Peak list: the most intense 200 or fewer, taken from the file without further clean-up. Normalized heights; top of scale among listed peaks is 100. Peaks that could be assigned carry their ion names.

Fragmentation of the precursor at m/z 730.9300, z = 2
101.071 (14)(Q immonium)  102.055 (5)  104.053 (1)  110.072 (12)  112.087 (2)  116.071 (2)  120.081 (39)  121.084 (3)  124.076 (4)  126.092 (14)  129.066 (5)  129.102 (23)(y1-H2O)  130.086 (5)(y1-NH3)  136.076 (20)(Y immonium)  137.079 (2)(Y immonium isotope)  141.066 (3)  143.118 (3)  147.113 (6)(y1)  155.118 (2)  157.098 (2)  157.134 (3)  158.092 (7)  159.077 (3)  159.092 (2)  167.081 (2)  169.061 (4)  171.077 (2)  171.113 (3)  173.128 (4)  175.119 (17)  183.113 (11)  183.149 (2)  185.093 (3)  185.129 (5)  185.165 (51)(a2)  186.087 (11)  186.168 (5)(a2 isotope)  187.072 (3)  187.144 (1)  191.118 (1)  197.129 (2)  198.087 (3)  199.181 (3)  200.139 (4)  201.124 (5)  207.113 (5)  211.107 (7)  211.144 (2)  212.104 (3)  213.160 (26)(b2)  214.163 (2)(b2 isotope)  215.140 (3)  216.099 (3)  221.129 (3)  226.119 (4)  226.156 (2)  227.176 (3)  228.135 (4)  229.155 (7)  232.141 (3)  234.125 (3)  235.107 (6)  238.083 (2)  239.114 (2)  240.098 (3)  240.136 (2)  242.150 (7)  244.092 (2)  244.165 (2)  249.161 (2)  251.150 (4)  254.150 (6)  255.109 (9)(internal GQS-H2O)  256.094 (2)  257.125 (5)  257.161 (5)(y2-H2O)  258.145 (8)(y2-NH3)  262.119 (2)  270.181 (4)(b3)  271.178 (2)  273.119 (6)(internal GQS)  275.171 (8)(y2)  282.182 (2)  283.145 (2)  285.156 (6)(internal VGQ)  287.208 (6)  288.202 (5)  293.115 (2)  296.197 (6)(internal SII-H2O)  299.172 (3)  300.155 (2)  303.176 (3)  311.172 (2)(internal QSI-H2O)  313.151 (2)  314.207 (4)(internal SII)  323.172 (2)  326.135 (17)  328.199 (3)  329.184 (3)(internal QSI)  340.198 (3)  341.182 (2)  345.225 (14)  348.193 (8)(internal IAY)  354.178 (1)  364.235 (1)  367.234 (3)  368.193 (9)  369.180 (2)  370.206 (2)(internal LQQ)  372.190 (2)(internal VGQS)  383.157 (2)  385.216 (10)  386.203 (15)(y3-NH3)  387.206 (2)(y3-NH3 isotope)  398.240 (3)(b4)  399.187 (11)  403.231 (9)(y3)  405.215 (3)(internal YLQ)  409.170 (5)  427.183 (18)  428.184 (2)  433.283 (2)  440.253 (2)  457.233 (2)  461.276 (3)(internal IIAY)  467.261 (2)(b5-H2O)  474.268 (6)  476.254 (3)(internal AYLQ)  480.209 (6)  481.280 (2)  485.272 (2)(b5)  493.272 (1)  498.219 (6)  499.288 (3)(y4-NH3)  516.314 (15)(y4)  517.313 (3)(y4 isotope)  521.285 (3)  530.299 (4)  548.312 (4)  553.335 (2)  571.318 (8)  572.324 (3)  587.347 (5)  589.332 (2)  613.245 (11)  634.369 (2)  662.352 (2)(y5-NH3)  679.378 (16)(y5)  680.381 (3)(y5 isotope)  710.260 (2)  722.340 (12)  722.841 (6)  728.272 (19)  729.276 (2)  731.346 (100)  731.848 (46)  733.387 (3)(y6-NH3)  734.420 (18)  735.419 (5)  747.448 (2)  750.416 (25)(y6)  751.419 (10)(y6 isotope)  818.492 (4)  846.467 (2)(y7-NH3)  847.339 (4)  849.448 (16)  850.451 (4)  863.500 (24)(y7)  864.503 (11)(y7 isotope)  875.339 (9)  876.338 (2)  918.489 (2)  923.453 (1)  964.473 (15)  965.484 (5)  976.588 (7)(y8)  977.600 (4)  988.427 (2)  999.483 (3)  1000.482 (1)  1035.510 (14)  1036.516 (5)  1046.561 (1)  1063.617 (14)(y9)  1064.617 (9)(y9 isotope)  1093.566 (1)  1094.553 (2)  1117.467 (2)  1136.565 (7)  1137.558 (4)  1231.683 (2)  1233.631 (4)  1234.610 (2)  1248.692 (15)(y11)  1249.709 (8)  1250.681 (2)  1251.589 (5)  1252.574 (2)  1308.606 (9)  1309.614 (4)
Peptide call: LVGQSIIAYLQQK (prob. 99%)
Modifications: none; Chemical formula: C67H113N17O19; Theoretical neutral mass: 1459.8399 Da; Explained intensity: 33%; Bond coverage: 11 of 12; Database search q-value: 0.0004

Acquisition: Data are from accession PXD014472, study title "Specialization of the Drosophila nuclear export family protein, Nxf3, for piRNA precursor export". Derived from Drosophila melanogaster. Ovaries from about 100 w1118 flies lysed in RIPA buffer, Nxf3 immunoprecipitated with an antibody on protein A/G magnetic beads, trypsin-digested on beads, analysed on a Q Exactive HF and searched with SequestHT in Proteome Discoverer 2.2. Conditions of this sample: strain: w1118; material: ovary; genotype: wild type (control); time: 3-5 days old; treatment: Nxf3 immunoprecipitation; extract: anti-Nxf3 immunoprecipitate, on-bead trypsin digest. The digesting enzyme was trypsin. Which instrument and fragmentation? Q Exactive HF and HCD.